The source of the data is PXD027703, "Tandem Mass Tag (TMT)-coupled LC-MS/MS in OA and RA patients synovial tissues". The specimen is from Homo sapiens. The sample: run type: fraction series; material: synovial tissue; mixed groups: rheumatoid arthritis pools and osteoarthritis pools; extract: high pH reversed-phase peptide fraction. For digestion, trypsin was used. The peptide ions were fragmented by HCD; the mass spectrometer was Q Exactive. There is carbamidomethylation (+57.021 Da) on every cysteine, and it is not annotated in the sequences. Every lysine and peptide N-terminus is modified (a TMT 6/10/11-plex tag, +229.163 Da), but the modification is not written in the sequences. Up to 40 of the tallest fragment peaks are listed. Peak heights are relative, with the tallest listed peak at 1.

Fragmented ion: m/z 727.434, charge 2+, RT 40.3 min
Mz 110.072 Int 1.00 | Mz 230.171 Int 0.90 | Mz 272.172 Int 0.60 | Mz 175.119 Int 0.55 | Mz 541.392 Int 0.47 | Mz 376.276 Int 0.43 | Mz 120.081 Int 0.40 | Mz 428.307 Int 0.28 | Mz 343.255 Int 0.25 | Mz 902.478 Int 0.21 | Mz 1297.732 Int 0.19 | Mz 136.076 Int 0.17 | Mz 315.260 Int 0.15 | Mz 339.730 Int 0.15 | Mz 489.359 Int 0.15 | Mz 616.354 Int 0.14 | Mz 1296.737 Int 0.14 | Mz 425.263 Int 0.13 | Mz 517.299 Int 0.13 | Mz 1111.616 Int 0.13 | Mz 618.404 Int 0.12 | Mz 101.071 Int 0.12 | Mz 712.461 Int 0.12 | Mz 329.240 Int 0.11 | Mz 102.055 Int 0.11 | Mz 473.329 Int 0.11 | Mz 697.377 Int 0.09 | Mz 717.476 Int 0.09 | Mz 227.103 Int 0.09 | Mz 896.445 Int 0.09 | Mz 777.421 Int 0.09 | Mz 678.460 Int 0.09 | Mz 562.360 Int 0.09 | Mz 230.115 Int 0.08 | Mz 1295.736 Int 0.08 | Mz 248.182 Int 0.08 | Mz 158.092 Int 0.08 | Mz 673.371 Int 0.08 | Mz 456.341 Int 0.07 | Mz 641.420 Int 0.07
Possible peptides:
1. ILQGAPEILDR (confidence 99%)
PTMs: only the fixed ones
Theoretical neutral mass: 1452.8503 Da
Cleavages seen: 5 of 10
Protein match: Exopolyphosphatase PRUNE1 (PRUNE1, Q86TP1)
Organism: Homo sapiens
Observed mass: 1452.853 Da
Order not fixed by the main ion series: Q3-G4, P6-D10
Peak annotations: 101.07 -> Q immonium, 102.06 -> E immonium, 158.09 -> y1-17, 175.12 -> y1, 230.17 -> intact tag, 315.26 -> a1, 343.26 -> b1, 456.34 -> b2, 641.42 -> b4, 712.46 -> b5, 1111.62 -> y10